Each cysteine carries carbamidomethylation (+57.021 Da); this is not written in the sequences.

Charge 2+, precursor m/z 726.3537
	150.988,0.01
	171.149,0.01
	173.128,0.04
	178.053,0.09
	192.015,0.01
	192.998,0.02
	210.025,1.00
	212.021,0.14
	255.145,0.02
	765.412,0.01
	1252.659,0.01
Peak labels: a2 at 173.128, y6 at 765.412
Hits:
1) SINNEEYELNVK (0.60)
2) other (0.40)

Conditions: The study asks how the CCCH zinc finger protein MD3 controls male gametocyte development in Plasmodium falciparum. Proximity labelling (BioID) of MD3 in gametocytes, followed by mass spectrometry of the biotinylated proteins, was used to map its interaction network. Sample conditions: organism: Plasmodium falciparum. Digestion of the proteins employed trypsin. Fragmentation technique: HCD.